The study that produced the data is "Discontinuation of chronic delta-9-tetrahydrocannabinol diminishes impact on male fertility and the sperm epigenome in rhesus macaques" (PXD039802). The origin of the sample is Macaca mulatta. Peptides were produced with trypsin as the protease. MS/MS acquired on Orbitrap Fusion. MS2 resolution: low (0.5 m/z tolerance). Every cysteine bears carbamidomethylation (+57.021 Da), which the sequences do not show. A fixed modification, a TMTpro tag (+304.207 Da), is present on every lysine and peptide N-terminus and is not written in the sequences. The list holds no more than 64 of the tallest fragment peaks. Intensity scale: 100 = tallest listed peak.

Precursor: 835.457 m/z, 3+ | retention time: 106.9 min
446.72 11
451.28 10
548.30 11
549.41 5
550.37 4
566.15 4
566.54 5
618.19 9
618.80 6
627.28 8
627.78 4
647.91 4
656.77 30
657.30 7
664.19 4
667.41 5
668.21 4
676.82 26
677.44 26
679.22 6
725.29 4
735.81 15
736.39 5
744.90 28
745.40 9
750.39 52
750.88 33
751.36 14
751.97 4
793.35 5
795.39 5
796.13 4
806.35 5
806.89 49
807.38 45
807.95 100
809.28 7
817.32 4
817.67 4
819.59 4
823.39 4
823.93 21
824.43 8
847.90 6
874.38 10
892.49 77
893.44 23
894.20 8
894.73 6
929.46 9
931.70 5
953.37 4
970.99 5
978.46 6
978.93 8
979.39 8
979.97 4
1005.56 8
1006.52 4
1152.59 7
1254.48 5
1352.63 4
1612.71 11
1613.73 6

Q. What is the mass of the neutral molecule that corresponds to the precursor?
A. 2503.349 Da = 3 × (m/z − 1.00728).

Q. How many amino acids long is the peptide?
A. Residue count: 17.

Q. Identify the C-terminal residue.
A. Lysine [K].

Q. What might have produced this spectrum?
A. AQGFTEDSIVFLPQTDK
ID confidence: secure, 99%

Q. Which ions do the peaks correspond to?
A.
446.72  y_5^2+
451.28  y_1
548.30  y_2-H2O
549.41  y_2-H2O M+1
566.15  y_2
618.19  b_9-H2O^2+ or y_8-NH3^2+
627.28  b_9^2+
667.41  y_3
676.82  b_10^2+
750.39  b_11^2+
795.39  y_4
806.89  b_12^2+
809.28  b_5
874.38  y_5-H2O
892.49  y_5
893.44  y_5 M+1
1005.56  y_6
1006.52  y_6 M+1
1152.59  y_7
1352.63  b_10
1612.71  b_12
1613.73  b_12 M+1

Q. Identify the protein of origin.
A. Prostaglandin-H2 D-isomerase (EGK_07166, G7NEV6), residues 202 to 218 (not unique: other genes encoding it, 1).

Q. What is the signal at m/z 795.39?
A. The signal at m/z 795.39 corresponds to y_4, namely the last 4 residues (QTDK), charge 1+.

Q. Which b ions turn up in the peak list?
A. b5, b9, b10, b11 and b12.